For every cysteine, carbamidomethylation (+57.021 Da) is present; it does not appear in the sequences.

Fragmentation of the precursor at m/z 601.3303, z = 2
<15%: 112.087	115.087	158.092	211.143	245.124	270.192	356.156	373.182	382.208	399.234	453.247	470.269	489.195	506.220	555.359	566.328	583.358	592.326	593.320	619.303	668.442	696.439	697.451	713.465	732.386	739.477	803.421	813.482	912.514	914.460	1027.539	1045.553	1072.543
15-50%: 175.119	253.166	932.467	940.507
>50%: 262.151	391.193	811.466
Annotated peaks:
* 175.119 = y1
* 262.151 = y2
* 391.193 = y3
* 506.220 = y4
* 619.303 = y5
* 732.386 = y6
* 803.421 = y7
* 932.467 = y8
* 270.192 = b2
* 399.234 = b3
* 470.269 = b4
* 583.358 = b5
* 696.439 = b6
* 811.466 = b7
* 940.507 = b8
* 1027.539 = b9
* 158.092 = y1-NH3
* 245.124 = y2-NH3
* 373.182 = y3-H2O
* 489.195 = y4-NH3
* 914.460 = y8-H2O
* 253.166 = b2-NH3
* 382.208 = b3-NH3
* 453.247 = b4-NH3
* 566.328 = b5-NH3
* 555.359 = a5
* 668.442 = a6
* 912.514 = a8
* 592.326 = parent-H2O++
* 112.087 = R-NH3 immonium
Suggested sequence: LREALLDESR - near certain, 99%
Mods: none
Chemical formula: C50H88N16O18
Calculated monoisotopic mass: 1200.6463 Da
Precursor error: -0.2 ppm
Backbone bonds with an ion: 8 of 9
From protein: Deoxyhypusine hydroxylase (DOHH, Q9BU89)
Taxon: Homo sapiens
Residues the ladder does not order: L1-R2

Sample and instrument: The sample is from Homo sapiens. The proteins had been digested by trypsin. Tandem mass spectra were obtained by HCD.